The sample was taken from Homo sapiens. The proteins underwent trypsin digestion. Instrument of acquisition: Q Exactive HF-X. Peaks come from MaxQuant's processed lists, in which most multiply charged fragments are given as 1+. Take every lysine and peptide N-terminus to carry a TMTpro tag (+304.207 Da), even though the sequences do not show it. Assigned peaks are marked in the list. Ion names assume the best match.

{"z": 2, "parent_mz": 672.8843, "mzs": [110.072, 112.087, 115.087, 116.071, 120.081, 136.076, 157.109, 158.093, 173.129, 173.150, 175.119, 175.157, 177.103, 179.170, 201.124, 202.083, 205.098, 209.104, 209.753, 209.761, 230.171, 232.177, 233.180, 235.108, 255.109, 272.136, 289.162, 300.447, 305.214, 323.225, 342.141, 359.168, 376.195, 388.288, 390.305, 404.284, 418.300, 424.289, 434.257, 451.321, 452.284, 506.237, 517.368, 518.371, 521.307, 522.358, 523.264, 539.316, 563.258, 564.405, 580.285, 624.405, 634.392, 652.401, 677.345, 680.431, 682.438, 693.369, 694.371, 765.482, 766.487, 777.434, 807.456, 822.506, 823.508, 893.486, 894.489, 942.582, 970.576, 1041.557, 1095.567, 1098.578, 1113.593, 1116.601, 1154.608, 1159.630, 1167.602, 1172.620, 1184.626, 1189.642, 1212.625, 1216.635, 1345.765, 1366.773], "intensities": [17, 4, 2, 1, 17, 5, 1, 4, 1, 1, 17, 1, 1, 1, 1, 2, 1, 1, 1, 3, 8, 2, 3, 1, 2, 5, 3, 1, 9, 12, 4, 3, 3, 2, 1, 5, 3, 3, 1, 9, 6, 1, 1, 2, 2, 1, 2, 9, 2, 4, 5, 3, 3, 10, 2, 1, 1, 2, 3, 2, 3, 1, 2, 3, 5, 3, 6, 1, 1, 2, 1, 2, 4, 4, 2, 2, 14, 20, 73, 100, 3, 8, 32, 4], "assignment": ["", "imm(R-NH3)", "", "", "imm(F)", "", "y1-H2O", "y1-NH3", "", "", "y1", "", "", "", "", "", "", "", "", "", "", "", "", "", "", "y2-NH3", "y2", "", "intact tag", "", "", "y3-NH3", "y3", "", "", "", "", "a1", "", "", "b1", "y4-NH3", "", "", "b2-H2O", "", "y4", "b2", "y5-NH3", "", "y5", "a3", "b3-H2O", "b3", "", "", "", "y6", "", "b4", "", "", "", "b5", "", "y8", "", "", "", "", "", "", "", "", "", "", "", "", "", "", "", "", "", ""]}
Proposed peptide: FSIIGFSNR
Match probability: 99%
Modifications: only the fixed ones | Chemical formula: C56[13C]7H98N14[15N]2O16 | Error: +1.4 ppm | Backbone bonds with an ion: 8 of 8 | Protein match: Inter-alpha-trypsin inhibitor heavy chain H5 (ITIH5, Q86UX2) | Neutral mass: 1343.754 Da | Order not shown by the fragments: none